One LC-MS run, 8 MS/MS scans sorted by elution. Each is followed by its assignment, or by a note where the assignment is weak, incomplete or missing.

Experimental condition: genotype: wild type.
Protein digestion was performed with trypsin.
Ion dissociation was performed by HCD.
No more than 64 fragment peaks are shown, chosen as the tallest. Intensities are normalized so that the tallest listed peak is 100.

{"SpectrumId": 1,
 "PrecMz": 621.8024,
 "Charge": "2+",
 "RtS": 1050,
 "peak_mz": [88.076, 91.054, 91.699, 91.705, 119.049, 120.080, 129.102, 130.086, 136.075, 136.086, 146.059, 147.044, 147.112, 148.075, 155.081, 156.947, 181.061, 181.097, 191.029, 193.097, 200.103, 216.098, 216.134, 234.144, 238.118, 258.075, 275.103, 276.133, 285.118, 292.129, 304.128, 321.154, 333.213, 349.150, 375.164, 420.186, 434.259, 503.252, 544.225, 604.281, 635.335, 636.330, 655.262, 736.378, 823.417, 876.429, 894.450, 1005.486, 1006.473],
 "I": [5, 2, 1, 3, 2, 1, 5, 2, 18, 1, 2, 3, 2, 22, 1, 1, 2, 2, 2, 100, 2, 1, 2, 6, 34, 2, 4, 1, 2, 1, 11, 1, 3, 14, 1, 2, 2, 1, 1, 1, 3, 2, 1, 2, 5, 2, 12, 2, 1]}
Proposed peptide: [+57.0215]-YQASTSNTVSK (likely)
Explained peaks:
- y1-H2O, 129.102
- y1-NH3, 130.086
- imm. Y, 136.075
- y1, 147.112
- a1, 193.097
- internal-QA, 200.103
- internal-NT, 216.098
- y2-H2O, 216.134
- y2, 234.144
- a2, 321.154
- y3, 333.213
- b2, 349.150
- b3, 420.186
- y4, 434.259
- y6, 635.335
- y7, 736.378
- y8, 823.417
- y9, 894.450
- y10-NH3, 1005.486

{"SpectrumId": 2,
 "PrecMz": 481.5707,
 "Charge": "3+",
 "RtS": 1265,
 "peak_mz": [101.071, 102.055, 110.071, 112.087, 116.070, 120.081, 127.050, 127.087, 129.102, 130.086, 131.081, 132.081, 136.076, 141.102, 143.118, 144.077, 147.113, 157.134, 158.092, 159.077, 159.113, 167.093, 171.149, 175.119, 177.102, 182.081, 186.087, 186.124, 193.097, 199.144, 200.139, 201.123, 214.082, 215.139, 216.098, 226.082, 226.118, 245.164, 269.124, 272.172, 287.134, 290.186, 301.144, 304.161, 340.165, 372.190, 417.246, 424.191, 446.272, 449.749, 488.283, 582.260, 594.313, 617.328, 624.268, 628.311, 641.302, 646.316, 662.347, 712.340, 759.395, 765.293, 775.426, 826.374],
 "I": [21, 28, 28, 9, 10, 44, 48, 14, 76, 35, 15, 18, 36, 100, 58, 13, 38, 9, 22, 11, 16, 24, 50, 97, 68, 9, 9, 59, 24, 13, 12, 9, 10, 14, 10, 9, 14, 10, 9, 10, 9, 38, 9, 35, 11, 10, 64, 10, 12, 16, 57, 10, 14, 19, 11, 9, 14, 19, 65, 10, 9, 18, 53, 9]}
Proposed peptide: [+57.0215]-NSRPEANEALER (likely)
Explained peaks:
- imm. E, 102.055
- imm. R-NH3, 112.087
- a1, 144.077
- y1-NH3, 158.092
- y1, 175.119
- y2-NH3, 287.134
- y2, 304.161
- y3, 417.246
- y4, 488.283
- y5, 617.328
- b5-NH3, 624.268
- b5, 641.302
- b6, 712.340
- b7, 826.374

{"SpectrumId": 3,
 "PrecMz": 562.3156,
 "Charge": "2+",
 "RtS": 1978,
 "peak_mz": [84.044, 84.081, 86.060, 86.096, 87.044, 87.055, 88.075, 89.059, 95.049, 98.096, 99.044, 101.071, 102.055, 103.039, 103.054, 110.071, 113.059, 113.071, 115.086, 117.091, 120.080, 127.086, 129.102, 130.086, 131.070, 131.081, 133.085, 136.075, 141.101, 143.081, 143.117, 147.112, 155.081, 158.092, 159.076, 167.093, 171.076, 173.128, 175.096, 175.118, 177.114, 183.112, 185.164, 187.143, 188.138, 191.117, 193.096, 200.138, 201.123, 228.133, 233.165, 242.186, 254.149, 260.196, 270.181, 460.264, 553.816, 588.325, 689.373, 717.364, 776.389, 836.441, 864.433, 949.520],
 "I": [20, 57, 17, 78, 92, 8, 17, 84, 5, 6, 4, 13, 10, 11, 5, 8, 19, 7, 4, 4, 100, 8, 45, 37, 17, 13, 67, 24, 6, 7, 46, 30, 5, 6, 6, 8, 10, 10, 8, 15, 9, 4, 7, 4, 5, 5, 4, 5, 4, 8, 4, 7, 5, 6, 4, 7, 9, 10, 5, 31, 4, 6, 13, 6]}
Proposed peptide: [+57.0215]-RVFQEFIK (possible)
Explained peaks:
- imm. E-H2O, 84.044
- imm. K-NH3, 84.081
- imm. L/I, 86.096
- imm. Q, 101.071
- imm. E, 102.055
- imm. F, 120.080
- y1-H2O, 129.102
- y1-NH3, 130.086
- y1, 147.112
- y2-H2O, 242.186
- y2, 260.196
- b3, 460.264
- b4, 588.325
- a5, 689.373
- b5, 717.364
- a6, 836.441
- b6, 864.433

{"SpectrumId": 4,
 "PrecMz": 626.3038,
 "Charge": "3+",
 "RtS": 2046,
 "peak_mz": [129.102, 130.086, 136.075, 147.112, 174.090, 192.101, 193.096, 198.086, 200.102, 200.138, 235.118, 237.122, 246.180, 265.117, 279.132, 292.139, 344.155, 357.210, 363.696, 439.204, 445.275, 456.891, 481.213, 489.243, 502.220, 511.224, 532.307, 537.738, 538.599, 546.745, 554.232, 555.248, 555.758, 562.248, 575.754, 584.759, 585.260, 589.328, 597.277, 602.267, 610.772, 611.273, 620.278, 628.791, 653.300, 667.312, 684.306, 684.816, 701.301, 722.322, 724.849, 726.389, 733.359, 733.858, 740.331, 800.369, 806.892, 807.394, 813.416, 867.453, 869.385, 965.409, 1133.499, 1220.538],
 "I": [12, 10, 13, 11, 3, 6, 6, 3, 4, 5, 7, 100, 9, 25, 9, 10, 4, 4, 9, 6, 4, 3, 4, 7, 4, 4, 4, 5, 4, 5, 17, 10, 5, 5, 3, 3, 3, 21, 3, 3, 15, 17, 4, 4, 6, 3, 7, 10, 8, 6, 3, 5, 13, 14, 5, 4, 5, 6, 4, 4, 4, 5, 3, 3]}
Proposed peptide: TYFPH[+57.0215]FDVSHGSAQVK (likely); alternatively TYFPHFD[+57.0215]VSHGSAQVK (unlikely)
Explained peaks under the best match:
- y1-H2O, 129.102
- y1-NH3, 130.086
- imm. Y, 136.075
- y1, 147.112
- internal-AQ, 200.102
- a2, 237.122
- y2, 246.180
- b2, 265.117
- internal-PH[+57.0215], 292.139
- internal-GSAQ, 344.155
- y3-NH3, 357.210
- y7++, 363.696
- internal-FPH[+57.0215], 439.204
- y4, 445.275
- y13+++, 489.243
- y5, 532.307
- internal-PH[+57.0215]FD, 554.232
- y6, 589.328
- internal-YFPH[+57.0215], 602.267
- internal-PH[+57.0215]FDV, 653.300
- y13-NH3++, 724.849
- y7, 726.389
- y13++, 733.359
- y13++ isotope, 733.858
- internal-PH[+57.0215]FDVS, 740.331
- y14++, 806.892
- y14++ isotope, 807.394
- y8, 813.416
- b7, 965.409
- b9-H2O, 1133.499

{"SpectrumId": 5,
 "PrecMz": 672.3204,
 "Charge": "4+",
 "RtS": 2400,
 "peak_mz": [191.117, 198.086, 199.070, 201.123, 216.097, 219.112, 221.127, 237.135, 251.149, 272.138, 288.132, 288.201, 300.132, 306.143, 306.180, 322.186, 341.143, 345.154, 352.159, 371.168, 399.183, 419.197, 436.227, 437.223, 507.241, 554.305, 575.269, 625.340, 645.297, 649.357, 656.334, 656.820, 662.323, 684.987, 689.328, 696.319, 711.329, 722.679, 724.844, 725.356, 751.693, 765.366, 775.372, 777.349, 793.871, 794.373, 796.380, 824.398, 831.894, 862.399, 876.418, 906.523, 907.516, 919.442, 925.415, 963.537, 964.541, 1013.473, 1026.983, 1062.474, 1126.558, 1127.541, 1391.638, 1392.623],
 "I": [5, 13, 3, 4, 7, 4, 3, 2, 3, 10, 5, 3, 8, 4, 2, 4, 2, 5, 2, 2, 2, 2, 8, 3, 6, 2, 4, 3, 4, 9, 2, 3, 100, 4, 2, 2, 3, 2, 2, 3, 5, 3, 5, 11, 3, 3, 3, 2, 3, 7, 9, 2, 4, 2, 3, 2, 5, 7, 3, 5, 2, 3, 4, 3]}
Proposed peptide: not identified

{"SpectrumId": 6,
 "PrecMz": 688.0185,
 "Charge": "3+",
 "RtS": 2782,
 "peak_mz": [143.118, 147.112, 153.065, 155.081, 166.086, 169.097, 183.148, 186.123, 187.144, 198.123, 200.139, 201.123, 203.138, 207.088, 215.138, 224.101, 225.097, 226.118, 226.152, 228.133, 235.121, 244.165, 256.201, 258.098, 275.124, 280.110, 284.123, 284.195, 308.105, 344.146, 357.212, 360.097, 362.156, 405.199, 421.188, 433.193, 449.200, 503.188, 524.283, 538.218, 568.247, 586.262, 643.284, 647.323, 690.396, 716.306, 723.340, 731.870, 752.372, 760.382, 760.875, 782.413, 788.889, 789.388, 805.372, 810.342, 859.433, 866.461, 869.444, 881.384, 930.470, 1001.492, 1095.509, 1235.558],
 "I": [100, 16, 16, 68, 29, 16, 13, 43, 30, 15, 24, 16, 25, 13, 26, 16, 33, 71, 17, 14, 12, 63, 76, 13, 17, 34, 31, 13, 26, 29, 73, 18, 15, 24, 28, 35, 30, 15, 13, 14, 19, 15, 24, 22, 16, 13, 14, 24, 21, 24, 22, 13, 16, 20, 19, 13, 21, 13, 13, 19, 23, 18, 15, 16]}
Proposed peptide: KFLDGN[+0.9840]ELTLADC[+57.0215]NLLPK (possible)
Explained peaks:
- y1, 147.112
- b3-H2O++, 186.123
- y2, 244.165
- b7, 805.372
- y7, 859.433
- y8, 930.470
- b9-H2O, 1001.492

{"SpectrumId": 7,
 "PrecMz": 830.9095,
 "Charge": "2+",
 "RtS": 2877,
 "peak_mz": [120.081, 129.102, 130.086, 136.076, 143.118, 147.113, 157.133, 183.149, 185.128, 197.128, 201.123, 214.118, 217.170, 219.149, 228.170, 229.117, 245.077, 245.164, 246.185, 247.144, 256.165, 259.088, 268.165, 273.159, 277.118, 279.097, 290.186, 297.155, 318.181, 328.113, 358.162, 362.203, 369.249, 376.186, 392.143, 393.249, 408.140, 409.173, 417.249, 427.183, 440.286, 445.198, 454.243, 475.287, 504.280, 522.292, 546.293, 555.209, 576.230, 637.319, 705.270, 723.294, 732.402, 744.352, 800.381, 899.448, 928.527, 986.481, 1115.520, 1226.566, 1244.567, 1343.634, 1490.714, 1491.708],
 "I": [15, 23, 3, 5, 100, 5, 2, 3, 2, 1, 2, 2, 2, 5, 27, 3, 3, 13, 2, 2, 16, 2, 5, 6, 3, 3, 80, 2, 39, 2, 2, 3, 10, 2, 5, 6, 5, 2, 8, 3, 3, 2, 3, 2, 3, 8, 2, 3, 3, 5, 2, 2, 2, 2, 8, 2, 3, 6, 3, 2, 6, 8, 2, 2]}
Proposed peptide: [+57.0215]-IFVEESVYDEFVK (probable)
Explained peaks:
- imm. F, 120.081
- y1-H2O, 129.102
- y1-NH3, 130.086
- imm. Y, 136.076
- a1, 143.118
- y1, 147.113
- internal-VE-CO, 201.123
- internal-FV-CO, 219.149
- y2-H2O, 228.170
- internal-VE, 229.117
- internal-DE, 245.077
- internal-FV, 247.144
- internal-EF, 277.118
- internal-YD, 279.097
- a2, 290.186
- b2, 318.181
- internal-VEE, 358.162
- internal-FVE, 376.186
- internal-DEF, 392.143
- y3, 393.249
- internal-YDE, 408.140
- b3, 417.249
- y4-H2O, 504.280
- y4, 522.292
- b4, 546.293
- internal-YDEF, 555.209
- y5, 637.319
- b6-H2O, 744.352
- y6, 800.381
- y7, 899.448
- y8, 986.481
- y9, 1115.520
- y10-H2O, 1226.566
- y10, 1244.567
- y11, 1343.634
- y12, 1490.714
- y12 isotope, 1491.708

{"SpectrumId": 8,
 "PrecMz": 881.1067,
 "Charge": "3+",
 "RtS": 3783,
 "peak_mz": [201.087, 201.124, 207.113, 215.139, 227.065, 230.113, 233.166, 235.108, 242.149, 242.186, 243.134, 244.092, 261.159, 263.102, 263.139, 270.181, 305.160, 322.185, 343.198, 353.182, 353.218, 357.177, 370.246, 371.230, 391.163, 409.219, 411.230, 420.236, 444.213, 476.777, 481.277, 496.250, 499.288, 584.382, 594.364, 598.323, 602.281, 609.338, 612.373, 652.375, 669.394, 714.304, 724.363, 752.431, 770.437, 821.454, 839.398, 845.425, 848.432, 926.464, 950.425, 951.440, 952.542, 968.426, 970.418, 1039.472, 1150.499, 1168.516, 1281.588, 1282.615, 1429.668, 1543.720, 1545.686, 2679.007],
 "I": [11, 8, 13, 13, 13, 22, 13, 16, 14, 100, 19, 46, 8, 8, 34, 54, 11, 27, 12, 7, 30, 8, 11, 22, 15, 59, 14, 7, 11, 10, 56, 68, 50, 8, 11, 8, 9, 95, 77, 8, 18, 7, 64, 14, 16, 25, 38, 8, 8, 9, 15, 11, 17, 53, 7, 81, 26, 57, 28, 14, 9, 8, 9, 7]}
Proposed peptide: [+57.0215]-VLTQIGTSIQDFLEAEDDLSSFR (likely)
Explained peaks:
- internal-EA, 201.087
- internal-SI, 201.124
- internal-SF-CO, 207.113
- internal-LT, 215.139
- internal-TQ, 230.113
- internal-FL-CO, 233.166
- internal-SF, 235.108
- internal-QI, 242.149
- a2, 242.186
- internal-LE, 243.134
- internal-QD, 244.092
- internal-FL, 261.159
- internal-DF, 263.102
- b2, 270.181
- y2-NH3, 305.160
- y2, 322.185
- internal-LTQ, 343.198
- b3-H2O, 353.218
- internal-IQD, 357.177
- b3, 371.230
- internal-QDF, 391.163
- y3, 409.219
- internal-SIQD, 444.213
- b4-H2O, 481.277
- y4, 496.250
- b4, 499.288
- b5-H2O, 594.364
- y5, 609.338
- b5, 612.373
- b6-NH3, 652.375
- b6, 669.394
- y6, 724.363
- b7-H2O, 752.431
- b7, 770.437
- y7, 839.398
- y8-H2O, 950.425
- b9-H2O, 952.542
- y8, 968.426
- y9, 1039.472
- y10-H2O, 1150.499
- y10, 1168.516
- y11, 1281.588